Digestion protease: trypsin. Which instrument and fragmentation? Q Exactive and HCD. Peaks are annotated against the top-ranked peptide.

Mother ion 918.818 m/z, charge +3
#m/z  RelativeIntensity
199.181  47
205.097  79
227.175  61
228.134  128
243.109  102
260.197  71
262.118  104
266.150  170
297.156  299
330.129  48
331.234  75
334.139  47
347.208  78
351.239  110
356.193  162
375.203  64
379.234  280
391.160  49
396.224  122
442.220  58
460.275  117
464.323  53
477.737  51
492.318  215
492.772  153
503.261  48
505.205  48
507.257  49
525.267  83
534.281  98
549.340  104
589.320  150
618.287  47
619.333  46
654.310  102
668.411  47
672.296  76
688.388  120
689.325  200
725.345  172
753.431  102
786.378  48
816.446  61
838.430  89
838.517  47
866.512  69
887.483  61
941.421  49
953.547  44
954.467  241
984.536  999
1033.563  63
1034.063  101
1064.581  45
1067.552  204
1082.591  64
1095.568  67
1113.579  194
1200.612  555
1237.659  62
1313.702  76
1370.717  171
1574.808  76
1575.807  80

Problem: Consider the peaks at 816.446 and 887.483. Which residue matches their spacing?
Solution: Observed 71.037, residue mass 71.037, matched to alanine (A).

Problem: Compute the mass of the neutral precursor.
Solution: 2753.432 Da, where the mass equals 3 times (m/z − 1.00728).

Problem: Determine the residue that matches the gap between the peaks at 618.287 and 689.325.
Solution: The gap amounts to 71.038; the matching residue is alanine (A) at residue mass 71.037.

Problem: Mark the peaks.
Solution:
260.197: y2
331.234: y3
460.275: y4
589.320: y5
688.388: y6
816.446: y7
887.483: y8
984.536: y9
492.772: y9++
1113.579: y10
1200.612: y11
1313.702: y12
1370.717: y13
1574.808: y15
1033.563: y20++
228.134: b2
356.193: b3
503.261: b4
618.287: b5
689.325: b6
786.378: b7
954.467: b9
1067.552: b10
1237.659: b12
1095.568: y10-H2O
672.296: b6-NH3
199.181: int(IL-CO)
205.097: int(GF)
227.175: int(IL)
243.109: int(NQ)
262.118: int(GFG)
266.150: int(APP)
297.156: int(PAQ)
330.129: int(EEA)
334.139: int(FDA)
375.203: int(LGFG)
379.234: int(PPAI)
391.160: int(QFD)
396.224: int(PAQV)
492.318: int(PPAIL)
505.205: int(NQFD)
525.267: int(PAQVE)
549.340: int(PPAILG)
654.310: int(PAQVEE)
1034.063: y20++ iso1
1575.807: y15 iso1

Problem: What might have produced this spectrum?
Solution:
  LNQFDAPPAILGFGISEPAQVEEAIK (very strong)

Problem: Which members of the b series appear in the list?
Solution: b2, b3, b4, b5, b6, b7, b9, b10 and b12.

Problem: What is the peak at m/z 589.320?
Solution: Ion y5 is the peak at m/z 589.320: the last 5 residues (EEAIK), charge 1+.

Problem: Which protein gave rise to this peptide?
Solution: Tryptophan synthase alpha chain (trpA, B6EJA2), residues 200 to 225.